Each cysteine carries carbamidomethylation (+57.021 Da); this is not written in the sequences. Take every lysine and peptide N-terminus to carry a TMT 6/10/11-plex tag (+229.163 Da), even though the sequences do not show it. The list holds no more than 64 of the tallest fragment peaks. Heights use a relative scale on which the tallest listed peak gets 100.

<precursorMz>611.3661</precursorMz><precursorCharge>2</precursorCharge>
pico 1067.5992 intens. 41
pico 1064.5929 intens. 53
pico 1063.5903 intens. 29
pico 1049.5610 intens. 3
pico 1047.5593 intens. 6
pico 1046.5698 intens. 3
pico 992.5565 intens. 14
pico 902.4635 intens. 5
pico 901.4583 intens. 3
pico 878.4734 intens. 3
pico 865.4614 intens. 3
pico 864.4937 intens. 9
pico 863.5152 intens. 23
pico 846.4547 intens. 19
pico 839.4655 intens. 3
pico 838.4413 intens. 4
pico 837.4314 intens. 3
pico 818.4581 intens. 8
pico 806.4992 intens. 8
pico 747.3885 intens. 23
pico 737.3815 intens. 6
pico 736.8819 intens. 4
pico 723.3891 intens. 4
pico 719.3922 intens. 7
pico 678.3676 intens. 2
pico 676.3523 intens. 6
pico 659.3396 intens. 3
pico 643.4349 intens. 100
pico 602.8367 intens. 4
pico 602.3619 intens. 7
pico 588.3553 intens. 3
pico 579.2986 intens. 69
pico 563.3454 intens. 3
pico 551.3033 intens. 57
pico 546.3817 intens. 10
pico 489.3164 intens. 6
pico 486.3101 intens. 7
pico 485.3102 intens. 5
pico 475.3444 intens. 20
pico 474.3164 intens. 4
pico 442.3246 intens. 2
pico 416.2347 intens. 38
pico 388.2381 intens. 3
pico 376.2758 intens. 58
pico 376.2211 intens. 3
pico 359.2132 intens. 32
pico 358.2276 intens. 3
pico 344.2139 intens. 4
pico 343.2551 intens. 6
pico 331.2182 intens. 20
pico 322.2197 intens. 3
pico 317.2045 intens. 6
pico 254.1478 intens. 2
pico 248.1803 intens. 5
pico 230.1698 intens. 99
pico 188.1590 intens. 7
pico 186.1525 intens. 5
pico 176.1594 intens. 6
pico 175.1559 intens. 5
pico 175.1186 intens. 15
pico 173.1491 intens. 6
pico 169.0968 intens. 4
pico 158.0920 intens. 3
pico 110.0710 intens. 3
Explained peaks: y1 = 376.28; y2 = 475.34; y3 = 546.38; y4 = 643.43; y4++ = 322.22; y5 = 806.50; y6 = 863.52; b1 = 359.21; b2 = 416.23; b3 = 579.30; b4 = 676.35; b5 = 747.39; b6 = 846.45; a1 = 331.22; a2 = 388.24; a3 = 551.30; a5 = 719.39; a6 = 818.46; parent-H2O++ = 602.36; PA internal = 169.10; whole tag = 230.17
Likeliest peptide: EGYPAVK
Confidence in the match: 99%
Elemental formula: C51[13C]8H94N10[15N]2O15
Calculated mass: 1220.7171 Da
Precursor mass error: +0.5 ppm
Share of listed intensity explained: 66%

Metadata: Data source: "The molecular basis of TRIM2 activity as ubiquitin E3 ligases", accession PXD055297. Species listed for the study: Homo sapiens and Mus musculus. The sample: method: TMT isobaric labelling, high pH reversed-phase fractionation, nanoLC-MS/MS DDA; fraction: fraction 10. The sample was digested using trypsin. Tandem mass spectra were obtained by HCD.